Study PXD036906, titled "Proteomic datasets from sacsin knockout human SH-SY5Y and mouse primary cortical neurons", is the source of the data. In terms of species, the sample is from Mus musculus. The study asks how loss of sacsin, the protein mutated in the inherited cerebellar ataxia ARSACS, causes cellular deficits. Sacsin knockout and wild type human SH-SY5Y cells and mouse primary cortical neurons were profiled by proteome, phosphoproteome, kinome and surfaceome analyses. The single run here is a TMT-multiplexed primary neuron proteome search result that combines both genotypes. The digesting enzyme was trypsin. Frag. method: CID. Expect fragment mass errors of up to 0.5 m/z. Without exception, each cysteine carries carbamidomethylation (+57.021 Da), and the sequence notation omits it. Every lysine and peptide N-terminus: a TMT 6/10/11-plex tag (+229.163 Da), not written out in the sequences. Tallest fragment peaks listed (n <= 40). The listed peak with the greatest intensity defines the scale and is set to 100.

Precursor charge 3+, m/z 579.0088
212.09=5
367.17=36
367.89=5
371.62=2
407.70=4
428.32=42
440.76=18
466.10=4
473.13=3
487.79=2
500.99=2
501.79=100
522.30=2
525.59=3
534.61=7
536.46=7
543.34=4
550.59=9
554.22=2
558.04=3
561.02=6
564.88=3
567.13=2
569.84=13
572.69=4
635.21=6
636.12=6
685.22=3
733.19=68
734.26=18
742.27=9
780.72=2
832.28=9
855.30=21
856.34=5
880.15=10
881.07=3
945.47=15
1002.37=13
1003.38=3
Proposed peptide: SVVIGGLFPGIQYR, probability 99%
Modified residues: only the fixed ones
Elemental formula: C79[13C]4H132N19[15N]O20
Bonds covered: 8 of 13
Protein match: Roundabout homolog 2 (Robo2, Q7TPD3)
Residues: 802-815
Protein's organism: Mus musculus
Observed mass: 1734.005 Da
Annotated peaks: 367.17 -> y6^2+, 428.32 -> b7^2+, 440.76 -> y7^2+, 466.10 -> y3, 501.79 -> b8^2+, 525.59 -> y9^2+, 550.59 -> b9^2+, 554.22 -> y10^2+, 569.84 -> b10-H2O^2+, 635.21 -> b11^2+, 685.22 -> b5, 733.19 -> y6, 734.26 -> y6 isotope, 742.27 -> b6, 780.72 -> b13^2+, 855.30 -> b7, 856.34 -> b7 isotope, 880.15 -> y7, 881.07 -> y7 isotope, 1002.37 -> b8, 1003.38 -> b8 isotope